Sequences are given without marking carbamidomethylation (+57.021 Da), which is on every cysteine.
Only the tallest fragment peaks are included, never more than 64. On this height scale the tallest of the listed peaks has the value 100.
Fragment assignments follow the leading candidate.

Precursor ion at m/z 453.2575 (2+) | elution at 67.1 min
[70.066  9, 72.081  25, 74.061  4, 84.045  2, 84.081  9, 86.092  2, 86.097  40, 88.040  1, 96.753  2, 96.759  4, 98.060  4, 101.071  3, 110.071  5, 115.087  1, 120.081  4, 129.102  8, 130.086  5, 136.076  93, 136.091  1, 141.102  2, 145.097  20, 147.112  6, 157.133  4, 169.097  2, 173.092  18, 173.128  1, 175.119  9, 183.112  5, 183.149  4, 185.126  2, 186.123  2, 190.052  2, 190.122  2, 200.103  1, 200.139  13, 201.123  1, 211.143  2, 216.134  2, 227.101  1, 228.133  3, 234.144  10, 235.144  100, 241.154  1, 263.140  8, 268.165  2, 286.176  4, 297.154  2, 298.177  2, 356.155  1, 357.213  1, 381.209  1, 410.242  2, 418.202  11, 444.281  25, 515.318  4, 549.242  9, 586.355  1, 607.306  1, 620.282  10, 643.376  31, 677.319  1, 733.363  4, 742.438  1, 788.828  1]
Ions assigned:
- Imm-P, 70.066
- Imm-V, 72.081
- Imm-K-NH3, 84.081
- Imm-L/I, 86.097
- y1-H2O, 129.102
- y1-NH3, 130.086
- Imm-Y, 136.076
- internal-AP-CO, 141.102
- y1, 147.112
- internal-AP, 169.097
- internal-IS-CO, 173.128
- internal-IS-H2O, 183.112
- internal-PI-CO, 183.149
- internal-GAA, 200.103
- internal-IS, 201.123
- internal-PI, 211.143
- y2-H2O, 216.134
- internal-VGA, 228.133
- y2, 234.144
- a2, 235.144
- b2, 263.140
- internal-GAAP, 297.154
- internal-PIS, 298.177
- y4, 444.281
- y5, 515.318
- y6, 586.355
- y7, 643.376
- y8, 742.438
Top hit: YVGAAPISK 99%
Formula: C42H68N10O12 | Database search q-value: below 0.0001 | From protein: long-chain-fatty-acid--CoA ligase (TRIADDRAFT_49993, B3RRR3) | Precursor neutral mass: 904.500 Da | Order not shown by the fragments: P6-I7
Likely also present: TALAMGADR [z=2] - b2 173.092, y1 175.119, b3 286.176, b4 357.213, y4 418.202, y5 549.242, y6 620.282, y7 733.363

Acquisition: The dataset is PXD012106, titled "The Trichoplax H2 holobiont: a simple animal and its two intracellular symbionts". Organism(s): Trichoplax sp. H2. Conditions of this sample: material: whole animals. Protein cleavage by trypsin. Run on Q Exactive, fragmented with HCD.